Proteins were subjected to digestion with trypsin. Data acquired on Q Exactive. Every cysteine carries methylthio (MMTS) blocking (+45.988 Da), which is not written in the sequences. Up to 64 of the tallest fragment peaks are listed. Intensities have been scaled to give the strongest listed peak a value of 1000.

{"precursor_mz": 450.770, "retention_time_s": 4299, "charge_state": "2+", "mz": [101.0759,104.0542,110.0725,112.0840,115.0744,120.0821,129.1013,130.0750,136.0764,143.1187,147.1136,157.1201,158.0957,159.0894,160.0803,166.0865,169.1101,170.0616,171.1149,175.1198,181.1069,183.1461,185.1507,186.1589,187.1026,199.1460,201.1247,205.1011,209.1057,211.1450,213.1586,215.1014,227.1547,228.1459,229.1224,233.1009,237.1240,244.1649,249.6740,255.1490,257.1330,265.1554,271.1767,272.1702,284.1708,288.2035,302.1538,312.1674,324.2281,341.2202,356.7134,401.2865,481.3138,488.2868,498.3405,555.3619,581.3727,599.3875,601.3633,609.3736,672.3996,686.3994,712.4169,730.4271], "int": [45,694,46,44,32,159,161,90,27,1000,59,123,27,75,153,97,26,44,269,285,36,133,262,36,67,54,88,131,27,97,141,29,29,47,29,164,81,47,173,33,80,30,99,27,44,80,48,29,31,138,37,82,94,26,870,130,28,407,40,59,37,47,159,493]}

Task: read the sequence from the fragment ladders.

Precursor m/z 450.770 at 2+ works out to 899.525 Da neutral mass.

y series read C-terminus first; origin at water plus a proton (19.018):
y1 175.1198: +156.1020 = R
y2 288.2035: +113.0837 = L/I
y3 401.2865: +113.0830 = L/I
y4 498.3405: +97.0540 = P
y5 599.3875: +101.0470 = T
y6 730.4271: +131.0396 = M
Delta mass, final y ion to intact peptide (MH+): 170.11 = possibly A + V, or G + L/I (order not shown)

Start at 1.007 (a proton) and follow the b series from the N-terminus:
b2 171.1149: +170.1076 = possibly A + V, or G + L/I (order not shown)
b3 302.1538: +131.0389 = M

Putting the steps together: {170.1076}MTPLLR. This is not a full sequence. L is written for L/I.

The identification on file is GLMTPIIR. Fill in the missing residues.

Gap 170.1076 -> GL (170.106)
Its calculated mass is 899.526 Da, and the precursor gives 899.525.

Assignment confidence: near certain
Peak assignments:
mz,ion
104.0542,imm M
143.1187,a2
171.1149,b2
175.1198,y1
211.1450,int(PI)
249.6740,y4²⁺
271.1767,y2-NH3
288.2035,y2
302.1538,b3
324.2281,int(PII)
356.7134,y6-H2O²⁺
401.2865,y3
481.3138,y4-NH3
498.3405,y4
581.3727,y5-H2O
599.3875,y5
712.4169,y6-H2O
730.4271,y6